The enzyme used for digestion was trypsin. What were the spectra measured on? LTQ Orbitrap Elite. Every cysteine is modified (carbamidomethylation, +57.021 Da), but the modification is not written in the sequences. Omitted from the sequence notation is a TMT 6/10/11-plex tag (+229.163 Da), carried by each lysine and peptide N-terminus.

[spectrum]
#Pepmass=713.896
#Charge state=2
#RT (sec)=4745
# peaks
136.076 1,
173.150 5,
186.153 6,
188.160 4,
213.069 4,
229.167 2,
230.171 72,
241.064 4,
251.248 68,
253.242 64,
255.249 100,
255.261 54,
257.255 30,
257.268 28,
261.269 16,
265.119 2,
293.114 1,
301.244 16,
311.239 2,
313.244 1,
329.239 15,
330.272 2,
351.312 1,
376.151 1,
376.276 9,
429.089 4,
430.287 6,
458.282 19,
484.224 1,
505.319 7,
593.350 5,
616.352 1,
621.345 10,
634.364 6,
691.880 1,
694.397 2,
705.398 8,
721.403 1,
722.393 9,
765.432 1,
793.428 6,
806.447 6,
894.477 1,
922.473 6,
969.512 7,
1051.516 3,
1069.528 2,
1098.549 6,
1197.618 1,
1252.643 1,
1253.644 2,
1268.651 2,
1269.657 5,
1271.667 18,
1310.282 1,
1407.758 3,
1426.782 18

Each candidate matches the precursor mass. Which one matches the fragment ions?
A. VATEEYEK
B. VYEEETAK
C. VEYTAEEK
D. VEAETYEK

Chosen: C (VEYTAEEK). Series b and y, matched ions: 6 for A, 6 for B, 14 for C and 8 for D.

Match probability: 0.99
Peak labels: {"y1": 376.276, "y2": 505.319, "y3": 634.364, "y4": 705.398, "y5": 806.447, "y6": 969.512, "y7": 1098.549, "b1": 329.239, "b2": 458.282, "b3": 621.345, "b4": 722.393, "b5": 793.428, "b6": 922.473, "b7": 1051.516, "y3-H2O": 616.352, "a1": 301.244, "a2": 430.287, "a3": 593.350, "a4": 694.397, "a5": 765.432, "a6": 894.477, "prec": 1426.782, "immonium Y": 136.076, "whole tag": 230.171}